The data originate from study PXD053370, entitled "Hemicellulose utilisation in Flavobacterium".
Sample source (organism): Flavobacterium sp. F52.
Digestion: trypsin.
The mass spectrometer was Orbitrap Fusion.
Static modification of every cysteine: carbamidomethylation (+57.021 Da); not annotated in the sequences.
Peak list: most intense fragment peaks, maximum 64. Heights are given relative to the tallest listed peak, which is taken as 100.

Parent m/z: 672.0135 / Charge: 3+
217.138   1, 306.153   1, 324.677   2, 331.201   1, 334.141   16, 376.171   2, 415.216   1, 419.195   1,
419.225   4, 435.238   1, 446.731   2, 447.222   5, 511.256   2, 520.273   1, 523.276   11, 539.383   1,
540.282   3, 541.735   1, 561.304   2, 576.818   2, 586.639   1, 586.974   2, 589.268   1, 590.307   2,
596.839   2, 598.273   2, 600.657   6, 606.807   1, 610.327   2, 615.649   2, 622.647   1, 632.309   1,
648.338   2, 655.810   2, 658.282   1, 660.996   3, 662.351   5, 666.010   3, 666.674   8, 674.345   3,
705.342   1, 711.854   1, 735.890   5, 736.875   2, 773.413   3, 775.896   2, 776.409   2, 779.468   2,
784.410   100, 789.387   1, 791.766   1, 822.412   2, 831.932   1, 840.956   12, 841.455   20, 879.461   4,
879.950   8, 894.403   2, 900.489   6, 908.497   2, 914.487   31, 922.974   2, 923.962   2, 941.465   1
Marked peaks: 540.282 y9++, 596.839 y10++, 662.351 y11++, 735.890 y12++, 784.410 y13++, 840.956 y14++, 914.487 y15++, 334.141 b3, 447.222 b4, 775.896 y13-NH3++, 419.225 a4, 666.010 parent-H2O+++, 376.171 int. PFM, 841.455 y14++ iso1
Candidates:
  GEFLPFMIGDKNYELLK (0.85)
  GEFIPFMIGDKNYELLK (0.05)
Modified residues: none | Molecular formula: C95H144N20O26S | Calculated monoisotopic mass: 2013.0281 Da | Error: -4.7 ppm | Share of listed intensity explained: 65%